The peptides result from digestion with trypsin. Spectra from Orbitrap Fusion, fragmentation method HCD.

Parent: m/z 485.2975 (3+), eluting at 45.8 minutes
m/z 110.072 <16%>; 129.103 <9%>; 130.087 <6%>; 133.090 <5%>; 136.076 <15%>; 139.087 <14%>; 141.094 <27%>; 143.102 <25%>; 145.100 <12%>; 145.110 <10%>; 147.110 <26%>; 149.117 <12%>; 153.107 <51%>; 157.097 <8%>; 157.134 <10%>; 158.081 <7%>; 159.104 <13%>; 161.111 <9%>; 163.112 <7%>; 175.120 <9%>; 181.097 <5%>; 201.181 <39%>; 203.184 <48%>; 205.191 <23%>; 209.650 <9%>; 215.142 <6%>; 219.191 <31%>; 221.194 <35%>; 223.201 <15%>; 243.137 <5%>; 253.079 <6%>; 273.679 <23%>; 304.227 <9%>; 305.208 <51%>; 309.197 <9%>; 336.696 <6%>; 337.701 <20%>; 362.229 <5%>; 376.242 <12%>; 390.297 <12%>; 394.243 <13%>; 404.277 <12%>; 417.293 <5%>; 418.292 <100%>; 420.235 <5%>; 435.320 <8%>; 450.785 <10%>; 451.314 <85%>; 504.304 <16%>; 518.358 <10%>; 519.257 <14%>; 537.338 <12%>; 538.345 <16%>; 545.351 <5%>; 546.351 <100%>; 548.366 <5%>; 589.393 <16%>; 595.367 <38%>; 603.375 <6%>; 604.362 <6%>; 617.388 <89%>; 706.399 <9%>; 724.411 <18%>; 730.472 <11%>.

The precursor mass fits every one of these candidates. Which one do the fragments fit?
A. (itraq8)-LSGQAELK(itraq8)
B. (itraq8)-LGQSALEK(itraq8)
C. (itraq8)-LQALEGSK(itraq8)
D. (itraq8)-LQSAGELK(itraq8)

The answer is C, (itraq8)-LQALEGSK(itraq8).

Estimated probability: 99%
Matched peaks: b2 = 546.35, b1 = 418.29, b3 = 617.39, y1 = 451.31, intact tag = 305.21, y3 = 595.37, y4 = 724.41, a3 = 589.39, y2 = 538.35, a1 = 390.30, b4 = 730.47, a2 = 518.36, y4-H2O = 706.40